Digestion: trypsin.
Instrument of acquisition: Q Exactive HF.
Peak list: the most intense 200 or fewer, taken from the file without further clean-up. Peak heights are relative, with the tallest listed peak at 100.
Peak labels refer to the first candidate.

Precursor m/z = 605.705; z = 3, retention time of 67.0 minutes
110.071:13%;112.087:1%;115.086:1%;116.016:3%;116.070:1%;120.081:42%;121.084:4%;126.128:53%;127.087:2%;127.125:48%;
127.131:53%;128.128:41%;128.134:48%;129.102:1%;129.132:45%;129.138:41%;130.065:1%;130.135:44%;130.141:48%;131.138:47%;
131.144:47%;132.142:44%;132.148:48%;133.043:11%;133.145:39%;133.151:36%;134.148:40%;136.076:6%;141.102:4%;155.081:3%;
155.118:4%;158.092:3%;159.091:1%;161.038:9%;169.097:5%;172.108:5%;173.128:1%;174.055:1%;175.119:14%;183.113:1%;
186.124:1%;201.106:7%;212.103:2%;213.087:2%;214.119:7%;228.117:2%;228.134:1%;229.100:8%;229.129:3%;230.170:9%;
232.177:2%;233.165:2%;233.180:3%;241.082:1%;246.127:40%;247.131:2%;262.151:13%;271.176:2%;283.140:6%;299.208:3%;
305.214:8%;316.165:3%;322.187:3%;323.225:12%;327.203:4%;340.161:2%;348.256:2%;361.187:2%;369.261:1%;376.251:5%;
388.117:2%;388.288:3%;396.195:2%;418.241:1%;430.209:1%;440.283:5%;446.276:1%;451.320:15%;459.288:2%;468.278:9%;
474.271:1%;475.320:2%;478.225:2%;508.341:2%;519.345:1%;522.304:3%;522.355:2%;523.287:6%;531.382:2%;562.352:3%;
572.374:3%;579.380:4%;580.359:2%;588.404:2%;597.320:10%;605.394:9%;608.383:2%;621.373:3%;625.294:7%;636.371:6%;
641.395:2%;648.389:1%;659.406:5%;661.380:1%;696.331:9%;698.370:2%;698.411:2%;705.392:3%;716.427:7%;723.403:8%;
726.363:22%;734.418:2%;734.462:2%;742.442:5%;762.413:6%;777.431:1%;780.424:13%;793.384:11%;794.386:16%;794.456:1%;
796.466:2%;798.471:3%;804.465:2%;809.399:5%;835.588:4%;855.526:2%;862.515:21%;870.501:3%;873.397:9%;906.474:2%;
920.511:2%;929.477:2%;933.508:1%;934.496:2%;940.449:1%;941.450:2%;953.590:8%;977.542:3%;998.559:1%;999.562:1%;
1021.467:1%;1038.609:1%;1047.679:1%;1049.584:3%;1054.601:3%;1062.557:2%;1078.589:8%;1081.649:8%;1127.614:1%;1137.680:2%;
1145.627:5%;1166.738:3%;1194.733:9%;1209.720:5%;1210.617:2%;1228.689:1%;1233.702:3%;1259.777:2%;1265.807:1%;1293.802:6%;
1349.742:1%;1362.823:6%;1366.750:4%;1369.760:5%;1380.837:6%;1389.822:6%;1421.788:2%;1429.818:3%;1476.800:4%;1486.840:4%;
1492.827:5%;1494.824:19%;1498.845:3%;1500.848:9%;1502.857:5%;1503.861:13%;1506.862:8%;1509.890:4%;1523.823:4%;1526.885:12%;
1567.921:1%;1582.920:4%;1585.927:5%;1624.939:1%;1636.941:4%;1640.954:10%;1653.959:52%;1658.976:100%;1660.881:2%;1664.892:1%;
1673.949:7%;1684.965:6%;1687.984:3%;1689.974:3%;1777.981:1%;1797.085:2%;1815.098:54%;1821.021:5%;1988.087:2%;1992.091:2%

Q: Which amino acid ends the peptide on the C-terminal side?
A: R, arginine.

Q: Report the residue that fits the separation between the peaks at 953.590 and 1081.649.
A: Taking the difference yields 128.059, in agreement with glutamine (Q), residue mass 128.059.

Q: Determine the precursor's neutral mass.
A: First m/z − 1.00728, then × 3: 1814.093 Da.

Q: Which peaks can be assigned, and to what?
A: 175.119 -> y1 +R; 522.304 -> y4 +SFL; 621.373 -> y5 +V; 734.462 -> y6 +L; 862.515 -> y7 +Q; 977.542 -> y8 +D; 1078.589 -> y9 +T; 369.261 -> b1++ +[TMTpro]-K[TMTpro]; 953.590 -> b3 +TD; 1081.649 -> b4 +Q; 1194.733 -> b5 +L; 1293.802 -> b6 +V; 1380.837 -> b7 +S; 158.092 -> y1-NH3; 271.176 -> y2-NH3; 418.241 -> y3-NH3; 1362.823 -> b7-H2O; 1509.890 -> b8-H2O; 1166.738 -> a5; 1265.807 -> a6; 1815.098 -> p; 112.087 -> immonium R-NH3; 120.081 -> immonium F; 305.214 -> whole tag; 126.128 -> reporter; 127.125 -> reporter; 127.131 -> reporter; 128.128 -> reporter; 128.134 -> reporter; 129.132 -> reporter; 129.138 -> reporter; 130.135 -> reporter; 130.141 -> reporter; 131.138 -> reporter; 131.144 -> reporter; 132.142 -> reporter; 132.148 -> reporter; 133.145 -> reporter; 133.151 -> reporter; 134.148 -> reporter; 121.084 -> immonium F isotope

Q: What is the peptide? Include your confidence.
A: [TMTpro]-K[TMTpro]TDQLVSFLR (confident, 99%)

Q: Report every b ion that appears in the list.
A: b1, b3, b4, b5, b6 and b7.